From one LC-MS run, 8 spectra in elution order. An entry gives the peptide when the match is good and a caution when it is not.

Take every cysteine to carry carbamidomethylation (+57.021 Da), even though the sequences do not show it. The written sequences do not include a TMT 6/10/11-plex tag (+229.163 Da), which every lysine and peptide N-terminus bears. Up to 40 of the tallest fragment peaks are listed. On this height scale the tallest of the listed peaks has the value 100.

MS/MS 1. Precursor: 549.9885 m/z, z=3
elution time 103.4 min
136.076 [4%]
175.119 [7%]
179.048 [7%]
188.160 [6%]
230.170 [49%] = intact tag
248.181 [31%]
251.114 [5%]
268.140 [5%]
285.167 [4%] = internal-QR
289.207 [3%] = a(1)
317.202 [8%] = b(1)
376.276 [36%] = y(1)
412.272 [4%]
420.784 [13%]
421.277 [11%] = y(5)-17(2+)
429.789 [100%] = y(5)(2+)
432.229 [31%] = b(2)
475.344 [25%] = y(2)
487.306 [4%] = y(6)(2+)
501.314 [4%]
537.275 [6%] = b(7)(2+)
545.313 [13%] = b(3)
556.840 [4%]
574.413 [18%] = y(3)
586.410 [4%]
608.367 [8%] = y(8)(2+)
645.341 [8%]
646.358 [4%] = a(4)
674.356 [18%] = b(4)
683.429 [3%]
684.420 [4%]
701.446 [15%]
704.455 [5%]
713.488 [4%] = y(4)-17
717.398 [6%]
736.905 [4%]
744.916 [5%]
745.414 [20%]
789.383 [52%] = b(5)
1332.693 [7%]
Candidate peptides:
* SDLEDQRVVK via the M+1 peak	99%

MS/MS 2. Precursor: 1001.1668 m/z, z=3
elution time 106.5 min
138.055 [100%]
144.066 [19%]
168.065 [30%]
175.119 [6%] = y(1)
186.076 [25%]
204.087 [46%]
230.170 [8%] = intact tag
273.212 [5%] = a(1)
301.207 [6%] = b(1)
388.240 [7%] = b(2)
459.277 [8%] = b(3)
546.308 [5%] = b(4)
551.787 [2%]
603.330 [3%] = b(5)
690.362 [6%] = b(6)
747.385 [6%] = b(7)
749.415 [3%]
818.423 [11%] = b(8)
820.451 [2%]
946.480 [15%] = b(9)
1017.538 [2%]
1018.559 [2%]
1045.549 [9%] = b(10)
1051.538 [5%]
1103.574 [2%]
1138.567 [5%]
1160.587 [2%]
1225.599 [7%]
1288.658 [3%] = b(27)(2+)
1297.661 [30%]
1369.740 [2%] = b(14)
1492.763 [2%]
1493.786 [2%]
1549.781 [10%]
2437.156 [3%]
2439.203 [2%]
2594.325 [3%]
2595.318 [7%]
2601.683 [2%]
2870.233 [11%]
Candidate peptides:
* ASASGSGAQVGGPISSGSSASSVTVTRSYR via the M+1 peak	90%

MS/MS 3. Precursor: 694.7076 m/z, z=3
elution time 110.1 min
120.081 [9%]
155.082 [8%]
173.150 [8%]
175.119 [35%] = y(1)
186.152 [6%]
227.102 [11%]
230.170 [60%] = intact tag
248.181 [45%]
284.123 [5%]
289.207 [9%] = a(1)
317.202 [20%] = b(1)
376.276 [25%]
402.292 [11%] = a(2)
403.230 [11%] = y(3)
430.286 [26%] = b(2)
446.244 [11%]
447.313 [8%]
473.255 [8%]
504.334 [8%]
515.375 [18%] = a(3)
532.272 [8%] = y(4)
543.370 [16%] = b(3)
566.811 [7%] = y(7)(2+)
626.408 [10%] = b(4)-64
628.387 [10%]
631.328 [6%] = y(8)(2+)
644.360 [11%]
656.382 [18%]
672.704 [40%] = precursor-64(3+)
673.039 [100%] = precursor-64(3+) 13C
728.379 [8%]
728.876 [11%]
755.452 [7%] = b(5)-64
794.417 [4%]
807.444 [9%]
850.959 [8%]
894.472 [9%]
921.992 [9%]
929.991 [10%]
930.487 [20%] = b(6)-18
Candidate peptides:
* SLIM[+15.9949]EENKEEVER via the M+2 peak	99%

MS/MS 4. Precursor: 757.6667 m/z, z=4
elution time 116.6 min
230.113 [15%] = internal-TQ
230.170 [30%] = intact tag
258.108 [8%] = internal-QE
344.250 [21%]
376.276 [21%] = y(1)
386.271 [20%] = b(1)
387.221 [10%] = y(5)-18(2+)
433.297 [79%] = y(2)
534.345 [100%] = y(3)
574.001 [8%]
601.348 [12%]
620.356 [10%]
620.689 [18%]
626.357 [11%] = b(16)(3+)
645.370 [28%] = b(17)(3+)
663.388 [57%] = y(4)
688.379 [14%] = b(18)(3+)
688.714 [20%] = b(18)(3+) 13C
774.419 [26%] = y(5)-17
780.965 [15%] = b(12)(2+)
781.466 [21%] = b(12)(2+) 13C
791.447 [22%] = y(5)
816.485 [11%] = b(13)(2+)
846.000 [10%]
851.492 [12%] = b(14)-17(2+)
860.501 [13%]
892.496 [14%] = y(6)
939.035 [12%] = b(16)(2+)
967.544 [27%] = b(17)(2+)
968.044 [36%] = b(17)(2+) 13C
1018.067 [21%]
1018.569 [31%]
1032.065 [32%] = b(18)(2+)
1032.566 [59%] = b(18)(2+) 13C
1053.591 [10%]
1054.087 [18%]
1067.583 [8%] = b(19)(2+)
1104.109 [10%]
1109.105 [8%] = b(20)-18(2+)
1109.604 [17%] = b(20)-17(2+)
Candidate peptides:
* RPLPFAPRPAVEASTGGEATQETGK via the M+2 peak	99%

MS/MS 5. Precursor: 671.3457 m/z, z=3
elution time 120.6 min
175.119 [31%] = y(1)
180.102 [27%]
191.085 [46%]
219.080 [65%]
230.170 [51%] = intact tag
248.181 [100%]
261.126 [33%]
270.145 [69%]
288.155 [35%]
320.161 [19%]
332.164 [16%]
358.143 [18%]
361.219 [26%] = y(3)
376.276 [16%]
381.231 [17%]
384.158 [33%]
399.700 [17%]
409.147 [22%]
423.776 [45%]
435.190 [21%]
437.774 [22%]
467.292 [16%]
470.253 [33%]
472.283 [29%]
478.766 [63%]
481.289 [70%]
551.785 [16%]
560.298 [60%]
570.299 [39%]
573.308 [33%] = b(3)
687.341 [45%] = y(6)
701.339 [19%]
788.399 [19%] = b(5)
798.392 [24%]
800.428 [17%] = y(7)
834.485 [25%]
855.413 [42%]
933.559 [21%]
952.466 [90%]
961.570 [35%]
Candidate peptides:
* VEDTNM[+15.9949]IYIPNDSVR via the M+1 peak	55%

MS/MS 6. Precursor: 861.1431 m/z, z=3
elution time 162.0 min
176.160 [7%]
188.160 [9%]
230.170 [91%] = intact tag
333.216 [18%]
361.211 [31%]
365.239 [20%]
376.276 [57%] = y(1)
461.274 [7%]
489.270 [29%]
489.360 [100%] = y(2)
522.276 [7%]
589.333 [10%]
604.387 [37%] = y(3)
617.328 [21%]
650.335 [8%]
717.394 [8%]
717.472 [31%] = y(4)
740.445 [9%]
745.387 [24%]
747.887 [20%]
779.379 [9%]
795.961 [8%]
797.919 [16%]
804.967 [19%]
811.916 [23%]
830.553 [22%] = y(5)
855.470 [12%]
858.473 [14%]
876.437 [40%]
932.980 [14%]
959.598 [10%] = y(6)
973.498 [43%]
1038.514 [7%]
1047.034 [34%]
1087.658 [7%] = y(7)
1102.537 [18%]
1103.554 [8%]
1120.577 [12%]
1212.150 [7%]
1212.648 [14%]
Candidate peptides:
* ARMQQQLDEYQELLDIK via the M+2 peak	45%
* ARMQ[+0.9840]QQLDEYQELLDIK via the M+1 peak	40%

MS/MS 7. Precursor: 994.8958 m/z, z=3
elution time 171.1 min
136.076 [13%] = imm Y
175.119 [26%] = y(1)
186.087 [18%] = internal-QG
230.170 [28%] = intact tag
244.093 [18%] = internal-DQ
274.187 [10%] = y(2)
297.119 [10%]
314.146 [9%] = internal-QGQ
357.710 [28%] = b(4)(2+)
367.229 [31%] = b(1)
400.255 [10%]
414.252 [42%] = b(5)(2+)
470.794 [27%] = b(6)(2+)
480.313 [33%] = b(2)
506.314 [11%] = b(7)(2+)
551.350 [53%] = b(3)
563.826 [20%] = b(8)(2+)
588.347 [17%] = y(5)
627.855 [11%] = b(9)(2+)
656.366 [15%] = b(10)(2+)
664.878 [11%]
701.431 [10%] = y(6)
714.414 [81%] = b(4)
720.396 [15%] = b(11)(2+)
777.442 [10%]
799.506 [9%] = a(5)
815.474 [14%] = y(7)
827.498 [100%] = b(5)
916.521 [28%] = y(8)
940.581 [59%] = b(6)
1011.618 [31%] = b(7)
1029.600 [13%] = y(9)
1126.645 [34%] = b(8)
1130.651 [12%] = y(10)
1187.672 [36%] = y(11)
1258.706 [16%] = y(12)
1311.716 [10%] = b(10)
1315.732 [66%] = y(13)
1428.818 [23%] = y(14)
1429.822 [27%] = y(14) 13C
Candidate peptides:
* HLAYLIADQGQLLGAGTLTNLSQVVR via the M+2 peak	98%

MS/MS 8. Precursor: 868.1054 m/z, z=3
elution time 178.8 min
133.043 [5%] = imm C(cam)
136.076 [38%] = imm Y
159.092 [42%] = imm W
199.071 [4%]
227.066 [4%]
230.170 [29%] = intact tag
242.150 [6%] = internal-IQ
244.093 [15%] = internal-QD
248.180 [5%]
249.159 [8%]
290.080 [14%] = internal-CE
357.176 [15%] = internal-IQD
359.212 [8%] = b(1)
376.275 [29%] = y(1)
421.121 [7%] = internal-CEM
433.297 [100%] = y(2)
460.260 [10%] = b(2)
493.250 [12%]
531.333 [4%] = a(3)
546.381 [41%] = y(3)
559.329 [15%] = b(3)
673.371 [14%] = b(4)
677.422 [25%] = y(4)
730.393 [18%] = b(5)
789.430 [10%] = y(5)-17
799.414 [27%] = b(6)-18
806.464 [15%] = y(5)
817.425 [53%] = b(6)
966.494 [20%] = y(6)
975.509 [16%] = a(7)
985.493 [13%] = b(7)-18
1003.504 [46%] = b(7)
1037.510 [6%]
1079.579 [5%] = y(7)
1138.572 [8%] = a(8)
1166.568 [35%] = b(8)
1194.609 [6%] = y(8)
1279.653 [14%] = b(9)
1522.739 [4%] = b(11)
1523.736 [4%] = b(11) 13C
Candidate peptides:
* ETVNGSWYIQDLCEMLGK via the M+1 peak	95%

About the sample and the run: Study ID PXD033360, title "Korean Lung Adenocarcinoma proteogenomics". The sample analysed here came from Homo sapiens. The protein sample was treated with trypsin for digestion. MS/MS on Q Exactive, fragmentation by HCD.